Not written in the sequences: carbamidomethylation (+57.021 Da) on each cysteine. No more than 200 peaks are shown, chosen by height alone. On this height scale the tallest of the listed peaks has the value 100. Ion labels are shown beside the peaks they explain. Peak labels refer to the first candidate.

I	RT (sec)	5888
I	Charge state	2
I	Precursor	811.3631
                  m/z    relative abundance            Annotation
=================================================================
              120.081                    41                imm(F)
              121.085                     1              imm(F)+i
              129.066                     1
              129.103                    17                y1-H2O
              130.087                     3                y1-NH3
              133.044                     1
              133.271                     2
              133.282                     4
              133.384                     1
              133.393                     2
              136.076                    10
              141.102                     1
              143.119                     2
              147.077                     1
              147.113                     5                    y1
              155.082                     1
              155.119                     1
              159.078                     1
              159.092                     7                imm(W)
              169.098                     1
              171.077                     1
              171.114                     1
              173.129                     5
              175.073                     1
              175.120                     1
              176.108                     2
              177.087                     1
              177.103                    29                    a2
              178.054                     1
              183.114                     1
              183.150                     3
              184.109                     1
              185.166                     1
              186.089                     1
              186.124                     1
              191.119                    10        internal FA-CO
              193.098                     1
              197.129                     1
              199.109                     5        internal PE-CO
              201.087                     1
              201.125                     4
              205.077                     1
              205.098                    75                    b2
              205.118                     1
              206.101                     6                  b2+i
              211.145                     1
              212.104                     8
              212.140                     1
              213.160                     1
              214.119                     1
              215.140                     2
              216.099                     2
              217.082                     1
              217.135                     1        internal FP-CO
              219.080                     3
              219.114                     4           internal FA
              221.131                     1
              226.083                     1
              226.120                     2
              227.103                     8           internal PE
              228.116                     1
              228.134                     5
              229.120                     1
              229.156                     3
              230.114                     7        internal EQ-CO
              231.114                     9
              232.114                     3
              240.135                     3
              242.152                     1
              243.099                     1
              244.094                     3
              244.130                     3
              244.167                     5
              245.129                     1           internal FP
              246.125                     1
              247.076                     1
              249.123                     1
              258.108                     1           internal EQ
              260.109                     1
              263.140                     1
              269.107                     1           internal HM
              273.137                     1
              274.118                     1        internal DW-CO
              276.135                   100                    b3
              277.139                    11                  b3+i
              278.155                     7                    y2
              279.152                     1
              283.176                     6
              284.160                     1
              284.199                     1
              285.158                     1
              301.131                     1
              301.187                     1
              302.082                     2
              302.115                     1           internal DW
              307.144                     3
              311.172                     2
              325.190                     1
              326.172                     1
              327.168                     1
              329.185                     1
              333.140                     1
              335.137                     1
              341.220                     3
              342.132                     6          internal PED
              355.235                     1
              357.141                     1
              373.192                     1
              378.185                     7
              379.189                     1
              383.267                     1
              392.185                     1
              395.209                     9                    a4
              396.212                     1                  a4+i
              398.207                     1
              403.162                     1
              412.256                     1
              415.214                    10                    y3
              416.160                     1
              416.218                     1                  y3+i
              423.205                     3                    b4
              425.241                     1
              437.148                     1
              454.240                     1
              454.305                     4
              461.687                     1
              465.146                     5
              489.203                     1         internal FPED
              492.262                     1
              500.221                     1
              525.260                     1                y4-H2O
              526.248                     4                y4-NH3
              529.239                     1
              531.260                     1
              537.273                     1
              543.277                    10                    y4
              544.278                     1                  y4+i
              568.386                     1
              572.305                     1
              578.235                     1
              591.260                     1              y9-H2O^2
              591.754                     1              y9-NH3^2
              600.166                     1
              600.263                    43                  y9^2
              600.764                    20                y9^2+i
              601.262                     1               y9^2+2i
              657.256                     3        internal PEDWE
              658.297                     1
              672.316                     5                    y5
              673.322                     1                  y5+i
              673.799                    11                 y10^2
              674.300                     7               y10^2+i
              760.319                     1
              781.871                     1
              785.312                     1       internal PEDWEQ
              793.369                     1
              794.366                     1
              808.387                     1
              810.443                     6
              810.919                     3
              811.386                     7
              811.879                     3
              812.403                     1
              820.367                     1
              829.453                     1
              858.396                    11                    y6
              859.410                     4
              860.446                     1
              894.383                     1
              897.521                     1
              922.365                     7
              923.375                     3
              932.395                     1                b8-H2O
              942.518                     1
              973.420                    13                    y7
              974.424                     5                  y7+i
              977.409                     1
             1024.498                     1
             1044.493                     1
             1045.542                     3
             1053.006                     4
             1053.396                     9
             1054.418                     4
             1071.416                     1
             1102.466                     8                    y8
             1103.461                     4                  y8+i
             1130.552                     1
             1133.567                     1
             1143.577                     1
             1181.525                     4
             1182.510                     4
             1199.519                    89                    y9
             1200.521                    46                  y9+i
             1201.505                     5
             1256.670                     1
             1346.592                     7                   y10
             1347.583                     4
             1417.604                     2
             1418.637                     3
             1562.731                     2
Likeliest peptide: GFAFPEDWEQHMK (secure, 99%)
Chemical formula: C75H100N18O21S
Error: +5.3 ppm
Explained intensity: 69%
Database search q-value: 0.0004
Source protein: UspA domain-containing protein (NEMVEDRAFT_v1g240837, A7RUT2)
Location: 59-71
Observed mass: 1620.712 Da
Order not fixed by the main ion series: G1-F2

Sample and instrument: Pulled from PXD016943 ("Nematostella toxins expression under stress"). Source organism: Nematostella vectensis. The sample: material: whole polyps (3 females pooled); strain: North Carolina population; treatment: control (20 °C, normal conditions). Protease used: trypsin. The mass spectrometer used was Q Exactive, with HCD as the fragmentation method.